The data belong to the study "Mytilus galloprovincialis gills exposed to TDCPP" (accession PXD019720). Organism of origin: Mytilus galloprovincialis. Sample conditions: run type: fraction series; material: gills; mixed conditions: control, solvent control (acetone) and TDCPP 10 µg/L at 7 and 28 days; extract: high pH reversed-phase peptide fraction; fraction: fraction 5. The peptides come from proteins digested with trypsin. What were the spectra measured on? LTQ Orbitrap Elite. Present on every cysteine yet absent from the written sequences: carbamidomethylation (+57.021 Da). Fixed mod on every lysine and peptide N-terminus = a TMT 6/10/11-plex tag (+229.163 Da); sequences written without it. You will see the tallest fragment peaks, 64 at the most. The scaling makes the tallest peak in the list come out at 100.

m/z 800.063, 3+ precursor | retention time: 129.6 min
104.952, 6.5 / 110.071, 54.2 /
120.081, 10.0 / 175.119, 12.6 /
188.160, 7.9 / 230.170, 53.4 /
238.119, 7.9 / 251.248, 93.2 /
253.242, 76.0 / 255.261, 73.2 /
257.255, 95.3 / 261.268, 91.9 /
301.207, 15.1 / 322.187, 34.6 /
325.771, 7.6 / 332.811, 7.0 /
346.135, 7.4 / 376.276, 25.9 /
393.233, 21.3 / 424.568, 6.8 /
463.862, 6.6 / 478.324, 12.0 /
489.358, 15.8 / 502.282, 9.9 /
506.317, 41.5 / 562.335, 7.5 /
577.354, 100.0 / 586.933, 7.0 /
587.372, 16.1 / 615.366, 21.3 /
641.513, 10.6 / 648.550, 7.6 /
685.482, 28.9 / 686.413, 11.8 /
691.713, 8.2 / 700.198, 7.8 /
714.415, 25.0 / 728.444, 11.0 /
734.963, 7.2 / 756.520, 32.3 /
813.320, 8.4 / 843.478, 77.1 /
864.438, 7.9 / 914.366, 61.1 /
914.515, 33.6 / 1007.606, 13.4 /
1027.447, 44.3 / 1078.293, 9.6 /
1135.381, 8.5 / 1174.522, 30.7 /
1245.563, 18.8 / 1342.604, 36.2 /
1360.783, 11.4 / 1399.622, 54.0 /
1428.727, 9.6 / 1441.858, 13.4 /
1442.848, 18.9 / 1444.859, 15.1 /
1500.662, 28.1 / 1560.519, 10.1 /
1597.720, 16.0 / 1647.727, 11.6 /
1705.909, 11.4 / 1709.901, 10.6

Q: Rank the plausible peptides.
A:
  YIAHSPTGPAFITCSEDFR | 99%

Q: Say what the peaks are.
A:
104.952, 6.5 n/a / 110.071, 54.2 imm. H /
120.081, 10.0 imm. F / 175.119, 12.6 y1 /
188.160, 7.9 n/a / 230.170, 53.4 tag ion /
238.119, 7.9 n/a / 251.248, 93.2 n/a /
253.242, 76.0 n/a / 255.261, 73.2 n/a /
257.255, 95.3 n/a / 261.268, 91.9 n/a /
301.207, 15.1 n/a / 322.187, 34.6 y2 /
325.771, 7.6 n/a / 332.811, 7.0 n/a /
346.135, 7.4 n/a / 376.276, 25.9 n/a /
393.233, 21.3 b1 / 424.568, 6.8 n/a /
463.862, 6.6 n/a / 478.324, 12.0 a2 /
489.358, 15.8 n/a / 502.282, 9.9 n/a /
506.317, 41.5 b2 / 562.335, 7.5 n/a /
577.354, 100.0 b3 / 586.933, 7.0 n/a /
587.372, 16.1 n/a / 615.366, 21.3 n/a /
641.513, 10.6 n/a / 648.550, 7.6 n/a /
685.482, 28.9 n/a / 686.413, 11.8 a4 /
691.713, 8.2 n/a / 700.198, 7.8 n/a /
714.415, 25.0 b4 / 728.444, 11.0 n/a /
734.963, 7.2 n/a / 756.520, 32.3 n/a /
813.320, 8.4 y6 / 843.478, 77.1 n/a /
864.438, 7.9 b14-H2O++ / 914.366, 61.1 y7 /
914.515, 33.6 n/a / 1007.606, 13.4 n/a /
1027.447, 44.3 y8 / 1078.293, 9.6 n/a /
1135.381, 8.5 n/a / 1174.522, 30.7 y9 /
1245.563, 18.8 y10 / 1342.604, 36.2 y11 /
1360.783, 11.4 n/a / 1399.622, 54.0 y12 /
1428.727, 9.6 n/a / 1441.858, 13.4 n/a /
1442.848, 18.9 n/a / 1444.859, 15.1 n/a /
1500.662, 28.1 y13 / 1560.519, 10.1 n/a /
1597.720, 16.0 y14 / 1647.727, 11.6 n/a /
1705.909, 11.4 n/a / 1709.901, 10.6 n/a

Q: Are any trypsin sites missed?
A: No missed sites.

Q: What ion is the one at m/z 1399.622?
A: The signal at m/z 1399.622 corresponds to y12, namely the last 12 residues (GPAFITCSEDFR), charge 1+.